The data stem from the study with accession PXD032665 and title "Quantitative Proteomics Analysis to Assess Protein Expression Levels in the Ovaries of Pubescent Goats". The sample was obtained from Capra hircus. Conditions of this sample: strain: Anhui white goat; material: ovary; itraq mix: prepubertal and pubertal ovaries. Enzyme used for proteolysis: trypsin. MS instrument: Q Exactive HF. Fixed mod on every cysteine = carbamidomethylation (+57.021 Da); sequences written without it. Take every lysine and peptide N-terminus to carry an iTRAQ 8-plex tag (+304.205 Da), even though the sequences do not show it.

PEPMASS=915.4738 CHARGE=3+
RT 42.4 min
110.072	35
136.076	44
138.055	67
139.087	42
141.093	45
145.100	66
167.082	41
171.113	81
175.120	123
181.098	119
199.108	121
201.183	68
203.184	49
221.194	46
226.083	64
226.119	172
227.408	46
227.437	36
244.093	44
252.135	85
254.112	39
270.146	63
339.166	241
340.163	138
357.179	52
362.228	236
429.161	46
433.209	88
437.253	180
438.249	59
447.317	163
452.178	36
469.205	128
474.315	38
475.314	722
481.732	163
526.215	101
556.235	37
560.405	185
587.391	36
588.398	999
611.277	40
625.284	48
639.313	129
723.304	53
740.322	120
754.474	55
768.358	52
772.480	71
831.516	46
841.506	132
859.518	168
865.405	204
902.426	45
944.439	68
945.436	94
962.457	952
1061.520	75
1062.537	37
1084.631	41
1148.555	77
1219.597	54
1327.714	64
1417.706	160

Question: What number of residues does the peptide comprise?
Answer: It contains 23 residues.

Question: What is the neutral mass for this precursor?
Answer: Using (m/z − 1.00728) × 3, the mass is 2743.400 Da.

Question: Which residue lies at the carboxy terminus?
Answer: Residue: arginine (R).

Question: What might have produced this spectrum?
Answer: GLIPSSPQNEPTASVPPESDVYR
Match confidence: 99%
Could also be: nothing close

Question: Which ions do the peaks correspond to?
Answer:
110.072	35 [unknown]
136.076	44 [imm Y]
138.055	67 [unknown]
139.087	42 [unknown]
141.093	45 [unknown]
145.100	66 [unknown]
167.082	41 [unknown]
171.113	81 [internal-PT-CO]
175.120	123 [y1]
181.098	119 [internal-PT-H2O]
199.108	121 [internal-PT]
201.183	68 [unknown]
203.184	49 [unknown]
221.194	46 [unknown]
226.083	64 [internal-NE-H2O]
226.119	172 [internal-PQ]
227.408	46 [unknown]
227.437	36 [unknown]
244.093	44 [internal-NE]
252.135	85 [internal-PTA-H2O]
254.112	39 [unknown]
270.146	63 [internal-PTA]
339.166	241 [unknown]
340.163	138 [internal-PQN]
357.179	52 [internal-PTAS]
362.228	236 [b1]
429.161	46 [internal-PESD]
433.209	88 [y7²⁺]
437.253	180 [y3]
438.249	59 [unknown]
447.317	163 [a2]
452.178	36 [unknown]
469.205	128 [internal-PQNE]
474.315	38 [unknown]
475.314	722 [b2]
481.732	163 [y8²⁺]
526.215	101 [internal-PPESD]
556.235	37 [unknown]
560.405	185 [a3]
587.391	36 [unknown]
588.398	999 [b3]
611.277	40 [internal-PSSPQN]
625.284	48 [internal-PPESDV]
639.313	129 [y5]
723.304	53 [unknown]
740.322	120 [unknown]
754.474	55 [b5-H2O]
768.358	52 [y6]
772.480	71 [b5]
831.516	46 [unknown]
841.506	132 [b6-H2O]
859.518	168 [b6]
865.405	204 [y7]
902.426	45 [unknown]
944.439	68 [y8-H2O]
945.436	94 [y8-NH3]
962.457	952 [y8]
1061.520	75 [y9]
1062.537	37 [unknown]
1084.631	41 [b8]
1148.555	77 [y10]
1219.597	54 [y11]
1327.714	64 [b10]
1417.706	160 [y13]

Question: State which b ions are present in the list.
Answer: b1, b2, b3, b5, b6, b8 and b10.

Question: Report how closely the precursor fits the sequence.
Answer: The computed m/z is 915.4730; the error is therefore +0.9 ppm.

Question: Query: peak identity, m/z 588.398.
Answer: m/z 588.398 represents b3, namely the first 3 residues (GLI), charge 1+.